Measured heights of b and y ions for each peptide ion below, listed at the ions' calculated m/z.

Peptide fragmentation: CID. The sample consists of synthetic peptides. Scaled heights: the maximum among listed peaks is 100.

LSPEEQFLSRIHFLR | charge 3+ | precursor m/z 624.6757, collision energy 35
-----
peak(201.123, 4) <b2>;
peak(218.139, 1) <y3²⁺>;
peak(286.669, 1) <y4²⁺>;
peak(288.203, 1) <y2>;
peak(298.176, 1) <b3>;
peak(343.211, 1) <y5²⁺>;
peak(421.261, 1) <y6²⁺>;
peak(427.219, 1) <b4>;
peak(435.271, 1) <y3>;
peak(464.777, 2) <y7²⁺>;
peak(521.319, 1) <y8²⁺>;
peak(556.261, 1) <b5>;
peak(572.330, 2) <y4>;
peak(594.854, 3) <y9²⁺>;
peak(650.848, 1) <b11²⁺>;
peak(658.883, 2) <y10²⁺>;
peak(684.320, 1) <b6>;
peak(685.414, 1) <y5>;
peak(723.404, 7) <y11²⁺>;
peak(787.926, 5) <y12²⁺>;
peak(792.912, 1) <b13²⁺>;
peak(831.388, 1) <b7>;
peak(836.452, 100) <y13²⁺>;
peak(841.516, 1) <y6>;
peak(849.454, 1) <b14²⁺>;
peak(879.968, 7) <y14²⁺>;
peak(928.548, 1) <y7>;
peak(944.472, 1) <b8>;
peak(1031.504, 1) <b9>;
peak(1187.605, 1) <b10>;
peak(1300.690, 1) <b11>
-----

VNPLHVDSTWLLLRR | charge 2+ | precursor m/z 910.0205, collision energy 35
-----
peak(311.171, 1) <b3>;
peak(331.220, 1) <y2>;
peak(388.208, 1) <b7²⁺>;
peak(424.255, 3) <b4>;
peak(431.725, 1) <b8²⁺>;
peak(444.304, 1) <y3>;
peak(479.303, 1) <y7²⁺>;
peak(482.248, 1) <b9²⁺>;
peak(522.819, 3) <y8²⁺>;
peak(557.388, 2) <y4>;
peak(561.314, 13) <b5>;
peak(575.288, 1) <b10²⁺>;
peak(580.333, 1) <y9²⁺>;
peak(629.867, 1) <y10²⁺>;
peak(660.383, 14) <b6>;
peak(670.472, 3) <y5>;
peak(688.372, 2) <b12²⁺>;
peak(698.396, 11) <y11²⁺>;
peak(754.938, 2) <y12²⁺>;
peak(775.410, 78) <b7>;
peak(803.465, 56) <y13²⁺>;
peak(822.965, 4) <b14²⁺>;
peak(856.552, 7) <y6>;
peak(860.486, 8) <y14²⁺>;
peak(862.442, 5) <b8>;
peak(957.599, 2) <y7>;
peak(963.489, 1) <b9>;
peak(1044.631, 100) <y8>;
peak(1149.569, 2) <b10>;
peak(1159.658, 7) <y9>;
peak(1258.727, 4) <y10>;
peak(1262.653, 3) <b11>;
peak(1375.737, 3) <b12>;
peak(1395.786, 4) <y11>;
peak(1488.821, 3) <b13>;
peak(1508.870, 1) <y12>;
peak(1605.922, 1) <y13>;
peak(1644.922, 16) <b14>
-----

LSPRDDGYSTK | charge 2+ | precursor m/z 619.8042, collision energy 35
-----
peak(201.123, 2) <b2>;
peak(248.160, 8) <y2>;
peak(285.156, 1) <b5²⁺>;
peak(298.176, 1) <b3>;
peak(335.193, 10) <y3>;
peak(371.180, 1) <b7²⁺>;
peak(393.169, 1) <y7²⁺>;
peak(452.712, 1) <b8²⁺>;
peak(454.277, 6) <b4>;
peak(471.220, 2) <y8²⁺>;
peak(496.228, 2) <b9²⁺>;
peak(498.256, 5) <y4>;
peak(519.746, 79) <y9²⁺>;
peak(546.751, 4) <b10²⁺>;
peak(555.277, 99) <y5>;
peak(563.262, 21) <y10²⁺>;
peak(569.304, 53) <b5>;
peak(670.304, 43) <y6>;
peak(684.331, 100) <b6>;
peak(741.353, 6) <b7>;
peak(785.331, 9) <y7>;
peak(904.416, 22) <b8>;
peak(941.432, 1) <y8>;
peak(991.448, 13) <b9>;
peak(1038.485, 16) <y9>;
peak(1092.496, 20) <b10>;
peak(1125.517, 1) <y10>
-----

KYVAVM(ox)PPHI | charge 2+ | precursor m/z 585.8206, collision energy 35
-----
peak(269.161, 9) <y2>;
peak(281.173, 1) <b5²⁺>;
peak(292.166, 18) <b2>;
peak(355.189, 1) <y6²⁺>;
peak(366.214, 5) <y3>;
peak(391.234, 20) <b3>;
peak(403.217, 1) <b7²⁺>;
peak(440.241, 1) <y8²⁺>;
peak(451.744, 1) <b8²⁺>;
peak(462.271, 22) <b4>;
peak(463.266, 80) <y4>;
peak(520.273, 67) <b9²⁺>;
peak(521.773, 7) <y9²⁺>;
peak(561.340, 39) <b5>;
peak(610.302, 56) <y5>;
peak(708.375, 32) <b6>;
peak(709.370, 48) <y6>;
peak(780.407, 90) <y7>;
peak(805.428, 2) <b7>;
peak(879.476, 100) <y8>;
peak(902.480, 2) <b8>;
peak(1039.539, 1) <b9>;
peak(1042.539, 82) <y9>
-----

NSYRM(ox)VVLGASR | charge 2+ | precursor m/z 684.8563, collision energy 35
-----
peak(202.082, 3) <b2>;
peak(262.151, 10) <y2>;
peak(333.188, 11) <y3>;
peak(351.219, 11) <y7²⁺>;
peak(365.146, 9) <b3>;
peak(384.179, 4) <b6²⁺>;
peak(390.210, 45) <y4>;
peak(433.713, 11) <b7²⁺>;
peak(502.787, 8) <y9²⁺>;
peak(503.294, 54) <y5>;
peak(518.766, 9) <b9²⁺>;
peak(521.247, 42) <b4>;
peak(554.284, 8) <b10²⁺>;
peak(584.319, 26) <y10²⁺>;
peak(597.800, 18) <b11²⁺>;
peak(602.362, 58) <y6>;
peak(627.835, 72) <y11²⁺>;
peak(668.282, 100) <b5>;
peak(701.430, 33) <y7>;
peak(767.350, 15) <b6>;
peak(848.466, 47) <y8>;
peak(866.419, 35) <b7>;
peak(979.503, 38) <b8>;
peak(1004.567, 2) <y9>;
peak(1036.524, 12) <b9>;
peak(1107.562, 20) <b10>;
peak(1167.630, 3) <y10>;
peak(1194.594, 42) <b11>;
peak(1254.662, 1) <y11>
-----

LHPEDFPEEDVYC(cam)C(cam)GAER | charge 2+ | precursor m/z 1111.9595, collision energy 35
-----
peak(348.203, 1) <b3>;
peak(375.199, 1) <y3>;
peak(432.220, 1) <y4>;
peak(477.246, 1) <b4>;
peak(547.743, 1) <b9²⁺>;
peak(565.224, 1) <y9²⁺>;
peak(592.251, 4) <y5>;
peak(592.273, 4) <b5>;
peak(605.257, 1) <b10²⁺>;
peak(629.745, 1) <y10²⁺>;
peak(694.266, 1) <y11²⁺>;
peak(736.322, 1) <b12²⁺>;
peak(739.341, 6) <b6>;
peak(742.793, 1) <y12²⁺>;
peak(752.281, 4) <y6>;
peak(816.327, 2) <y13²⁺>;
peak(816.338, 2) <b13²⁺>;
peak(836.394, 1) <b7>;
peak(873.840, 1) <y14²⁺>;
peak(896.353, 1) <b14²⁺>;
peak(915.345, 6) <y7>;
peak(938.362, 1) <y15²⁺>;
peak(960.382, 1) <b16²⁺>;
peak(965.436, 1) <b8>;
peak(986.888, 100) <y16²⁺>;
peak(1014.413, 8) <y8>;
peak(1024.904, 1) <b17²⁺>;
peak(1055.417, 3) <y17²⁺>;
peak(1094.479, 3) <b9>;
peak(1129.440, 4) <y9>;
peak(1209.506, 3) <b10>;
peak(1258.483, 3) <y10>;
peak(1308.574, 2) <b11>;
peak(1387.525, 1) <y11>;
peak(1471.638, 2) <b12>;
peak(1484.578, 26) <y12>;
peak(1631.646, 11) <y13>;
peak(1631.668, 11) <b13>;
peak(1746.673, 4) <y14>;
peak(1791.699, 1) <b14>;
peak(1848.720, 1) <b15>;
peak(1875.716, 1) <y15>;
peak(1919.757, 1) <b16>;
peak(1972.769, 16) <y16>
-----

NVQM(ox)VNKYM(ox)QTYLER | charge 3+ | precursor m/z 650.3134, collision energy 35
-----
peak(209.126, 1) <y3²⁺>;
peak(214.119, 8) <b2>;
peak(304.162, 6) <y2>;
peak(341.182, 3) <y5²⁺>;
peak(342.177, 8) <b3>;
peak(405.211, 4) <y6²⁺>;
peak(415.713, 1) <b7²⁺>;
peak(417.246, 14) <y3>;
peak(478.729, 12) <y7²⁺>;
peak(489.213, 15) <b4>;
peak(497.245, 4) <b8²⁺>;
peak(560.261, 14) <y8²⁺>;
peak(570.762, 18) <b9²⁺>;
peak(580.309, 26) <y4>;
peak(588.281, 17) <b5>;
peak(624.308, 14) <y9²⁺>;
peak(634.792, 19) <b10²⁺>;
peak(681.330, 81) <y10²⁺>;
peak(681.357, 81) <y5>;
peak(685.316, 20) <b11²⁺>;
peak(702.324, 8) <b6>;
peak(730.864, 38) <y11²⁺>;
peak(766.847, 6) <b12²⁺>;
peak(804.381, 82) <y12²⁺>;
peak(809.415, 21) <y6>;
peak(823.389, 8) <b13²⁺>;
peak(830.419, 6) <b7>;
peak(868.411, 100) <y13²⁺>;
peak(887.911, 4) <b14²⁺>;
peak(917.945, 2) <y14²⁺>;
peak(956.451, 11) <y7>;
peak(993.482, 6) <b8>;
peak(1140.518, 2) <b9>;
peak(1247.609, 1) <y9>;
peak(1369.624, 1) <b11>;
peak(1460.720, 1) <y11>
-----

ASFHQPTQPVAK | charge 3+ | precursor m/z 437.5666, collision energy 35
-----
peak(147.113, 1) <y1>;
peak(159.076, 8) <b2>;
peak(159.113, 8) <y3²⁺>;
peak(207.639, 3) <y4²⁺>;
peak(218.150, 2) <y2>;
peak(222.106, 1) <b4²⁺>;
peak(271.668, 1) <y5²⁺>;
peak(286.135, 2) <b5²⁺>;
peak(306.145, 1) <b3>;
peak(317.218, 1) <y3>;
peak(334.661, 1) <b6²⁺>;
peak(370.719, 9) <y7²⁺>;
peak(385.185, 14) <b7²⁺>;
peak(414.271, 43) <y4>;
peak(434.748, 1) <y8²⁺>;
peak(443.204, 1) <b4>;
peak(449.214, 8) <b8²⁺>;
peak(497.741, 1) <b9²⁺>;
peak(503.277, 6) <y9²⁺>;
peak(542.330, 13) <y5>;
peak(547.275, 1) <b10²⁺>;
peak(571.262, 5) <b5>;
peak(576.812, 100) <y10²⁺>;
peak(582.793, 3) <b11²⁺>;
peak(620.328, 35) <y11²⁺>;
peak(643.377, 2) <y6>;
peak(668.315, 1) <b6>;
peak(740.430, 3) <y7>;
peak(769.363, 1) <b7>;
peak(868.489, 1) <y8>;
peak(897.421, 2) <b8>;
peak(1093.542, 1) <b10>
-----

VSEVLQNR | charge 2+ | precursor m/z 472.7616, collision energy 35
-----
peak(175.119, 3) <y1>;
peak(187.108, 18) <b2>;
peak(265.656, 4) <y4²⁺>;
peak(289.162, 28) <y2>;
peak(316.150, 22) <b3>;
peak(379.711, 17) <y6²⁺>;
peak(415.219, 39) <b4>;
peak(417.220, 70) <y3>;
peak(423.227, 18) <y7²⁺>;
peak(528.303, 27) <b5>;
peak(530.305, 100) <y4>;
peak(629.373, 54) <y5>;
peak(656.361, 12) <b6>;
peak(758.416, 57) <y6>;
peak(770.404, 3) <b7>;
peak(845.448, 18) <y7>
-----

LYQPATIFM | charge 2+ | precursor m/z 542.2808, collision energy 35
-----
peak(277.155, 13) <b2>;
peak(297.127, 27) <y2>;
peak(405.213, 42) <b3>;
peak(410.211, 66) <y3>;
peak(502.266, 11) <b4>;
peak(511.258, 23) <y4>;
peak(573.303, 23) <b5>;
peak(582.296, 3) <y5>;
peak(674.351, 100) <b6>;
peak(679.348, 74) <y6>;
peak(787.435, 30) <b7>;
peak(807.407, 2) <y7>;
peak(934.503, 31) <b8>;
peak(970.470, 1) <y8>
-----

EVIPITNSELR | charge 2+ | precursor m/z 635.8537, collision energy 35
-----
peak(229.118, 11) <b2>;
peak(288.203, 2) <y2>;
peak(342.202, 12) <b3>;
peak(360.188, 1) <y6²⁺>;
peak(417.246, 1) <y3>;
peak(439.255, 1) <b4>;
peak(465.256, 92) <y8²⁺>;
peak(504.278, 2) <y4>;
peak(521.798, 23) <y9²⁺>;
peak(552.339, 1) <b5>;
peak(571.332, 1) <y10²⁺>;
peak(618.321, 6) <y5>;
peak(653.387, 1) <b6>;
peak(719.368, 15) <y6>;
peak(767.430, 1) <b7>;
peak(832.452, 2) <y7>;
peak(854.462, 1) <b8>;
peak(929.505, 100) <y8>;
peak(983.504, 1) <b9>;
peak(1042.589, 4) <y9>;
peak(1096.589, 1) <b10>
-----

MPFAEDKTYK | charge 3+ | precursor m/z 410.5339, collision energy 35
-----
peak(147.113, 2) <y1>;
peak(206.116, 1) <y3²⁺>;
peak(229.101, 9) <b2>;
peak(270.163, 2) <y4²⁺>;
peak(310.176, 1) <y2>;
peak(327.676, 14) <y5²⁺>;
peak(376.169, 1) <b3>;
peak(392.198, 4) <y6²⁺>;
peak(427.716, 1) <y7²⁺>;
peak(447.206, 1) <b4>;
peak(460.713, 1) <b8²⁺>;
peak(501.251, 12) <y8²⁺>;
peak(539.319, 2) <y4>;
peak(549.777, 100) <y9²⁺>;
peak(576.249, 6) <b5>;
peak(654.346, 1) <y5>;
peak(691.276, 1) <b6>;
peak(783.388, 1) <y6>;
peak(819.371, 1) <b7>;
peak(854.425, 1) <y7>;
peak(1001.494, 1) <y8>
-----

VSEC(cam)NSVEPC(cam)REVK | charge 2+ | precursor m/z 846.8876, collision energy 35
-----
peak(246.181, 4) <y2>;
peak(316.150, 4) <b3>;
peak(375.224, 1) <y3>;
peak(459.229, 2) <y7²⁺>;
peak(476.181, 4) <b4>;
peak(531.325, 10) <y4>;
peak(552.279, 4) <y9²⁺>;
peak(590.224, 7) <b5>;
peak(609.301, 3) <y10²⁺>;
peak(677.256, 6) <b6>;
peak(689.316, 49) <y11²⁺>;
peak(691.356, 7) <y5>;
peak(724.301, 8) <b12²⁺>;
peak(753.837, 17) <y12²⁺>;
peak(773.835, 16) <b13²⁺>;
peak(776.324, 6) <b7>;
peak(788.408, 100) <y6>;
peak(797.353, 19) <y13²⁺>;
peak(905.367, 7) <b8>;
peak(917.451, 29) <y7>;
peak(1002.420, 2) <b9>;
peak(1016.519, 5) <y8>;
peak(1103.551, 6) <y9>;
peak(1162.450, 2) <b10>;
peak(1217.594, 6) <y10>;
peak(1318.551, 2) <b11>;
peak(1377.625, 3) <y11>;
peak(1447.594, 13) <b12>;
peak(1546.662, 16) <b13>
-----